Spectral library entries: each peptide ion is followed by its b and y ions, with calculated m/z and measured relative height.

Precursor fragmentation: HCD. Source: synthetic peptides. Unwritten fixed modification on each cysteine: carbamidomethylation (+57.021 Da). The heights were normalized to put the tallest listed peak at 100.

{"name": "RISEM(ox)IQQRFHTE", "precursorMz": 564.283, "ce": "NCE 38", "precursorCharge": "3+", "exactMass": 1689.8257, "productMz": [486.267,249.108,148.060,579.806,633.302,653.340,721.870,317.155,945.454,817.395,270.192,746.387,357.224,386.167,689.337,874.445,1058.538,409.201,533.235,243.637], "int": [100,80,68,62,60,40,25,22,22,19,14,14,13,13,11,5,4,3,3,2], "ion": ["b4","y2","y1","b9 2+","b5","b10 2+","b11 2+","b5 2+","y7","y6","b2","b6","b3","y3","y5","b7","y8","y6 2+","y4","b4 2+"]}

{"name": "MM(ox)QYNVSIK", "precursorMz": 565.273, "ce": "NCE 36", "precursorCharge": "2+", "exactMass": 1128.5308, "productMz": [347.229,147.113,851.462,723.404,279.083,560.340,260.197,446.297,998.498,407.142,684.248,499.752,570.205], "int": [100,86,86,84,63,56,39,37,20,18,12,9,3], "ion": ["y3","y1","y7","y6","b2","y5","y2","y4","y8","b3","b5","y8 2+","b4"]}

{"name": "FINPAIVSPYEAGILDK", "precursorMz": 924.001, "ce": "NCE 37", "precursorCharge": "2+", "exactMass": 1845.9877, "productMz": [261.160,1005.525,1092.557,616.366,545.329,375.203,1191.626,262.140,745.409,543.293,488.308,147.113,1304.710,1472.800,472.255,908.472,503.266,1375.747,656.377,546.782,755.445,1586.842], "int": [100,97,88,78,70,60,54,40,34,24,23,21,21,19,14,13,8,8,6,4,2,2], "ion": ["b2","y9","y10","y6","y5","b3","y11","y2","y7","b5","y4","y1","y12","y14","b4","y8","y9 2+","y13","b6","y10 2+","b7","y15"]}

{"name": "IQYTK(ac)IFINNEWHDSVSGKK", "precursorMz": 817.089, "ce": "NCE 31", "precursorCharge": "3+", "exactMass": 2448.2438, "productMz": [242.150,1104.558,887.450,830.908,1023.026,972.502,1043.527,857.448,757.373,1400.655,147.113,605.362,700.831,720.389,419.261,1660.808,1172.569,1286.612,405.213,1773.892], "int": [100,54,53,43,33,30,30,29,27,24,20,20,20,20,19,19,18,17,16,6], "ion": ["b2","y18 2+","y15 2+","y14 2+","y17 2+","y16 2+","y9","y8","y13 2+","y12","y1","y6","y12 2+","y7","y4","y14","y10","y11","b3","y15"]}

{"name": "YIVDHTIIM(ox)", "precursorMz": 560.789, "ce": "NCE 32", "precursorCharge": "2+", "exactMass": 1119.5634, "productMz": [166.053,279.137,729.357,844.423,277.155,842.441,955.525,745.355,628.309,957.507,365.182,630.328], "int": [100,27,24,23,15,14,10,5,4,4,3,3], "ion": ["y1","y2","b6","y7","b2","b7","b8","y6","b5","y8","b6 2+","y5"]}

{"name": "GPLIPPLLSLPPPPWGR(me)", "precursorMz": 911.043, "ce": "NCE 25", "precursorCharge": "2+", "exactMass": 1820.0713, "productMz": [720.922,1440.836,820.446,268.166,381.250,1001.639,1020.562,801.523,1343.783,478.302,933.531,1133.647,155.081,723.394,777.464,888.555], "int": [100,22,20,13,7,5,4,3,3,2,2,2,1,1,1,1], "ion": ["y13 2+","y13","y7","b3","b4","b10","y9","b8","y12","b5","y8","y10","b2","y6","y14 2+","b9"]}

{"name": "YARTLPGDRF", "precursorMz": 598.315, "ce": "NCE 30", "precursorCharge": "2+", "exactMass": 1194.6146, "productMz": [322.187,874.442,591.289,515.775,605.341,805.420,166.086,391.209,704.373,235.108,481.264,759.415], "int": [100,90,64,54,42,37,21,21,14,12,12,6], "ion": ["y2","b8","y5","b9 2+","b5","y7","y1","b3","y6","b2","y8 2+","b7"]}

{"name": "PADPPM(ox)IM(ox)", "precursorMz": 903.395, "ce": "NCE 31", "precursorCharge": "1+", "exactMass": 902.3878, "productMz": [620.278,523.225,738.349,625.265,381.177,735.305,284.124,279.137,478.230,166.053], "int": [100,30,18,16,12,11,8,7,5,4], "ion": ["y5","y4","b7","b6","b4","y6","b3","y2","b5","y1"]}

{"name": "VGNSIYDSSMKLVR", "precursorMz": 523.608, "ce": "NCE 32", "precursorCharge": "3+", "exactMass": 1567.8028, "productMz": [549.784,1098.561,735.375,935.498,606.326,649.842,820.471,157.097,136.074,410.739,468.253,175.119,706.864,387.271,733.439,271.140,515.366,646.407,274.187,358.172,1211.645,697.853,367.223,1298.677,323.707,749.346], "int": [100,74,65,45,40,37,35,29,25,22,22,19,18,15,13,10,10,10,7,6,5,4,3,3,2,1], "ion": ["y9 2+","y9","y13 2+","y8","y10 2+","y11 2+","y7","b2","immonium Y","y7 2+","y8 2+","y1","y12 2+","y3","y6","b3","y4","y5","y2","b4","y10","b13 2+","y6 2+","y11","y5 2+","b7"]}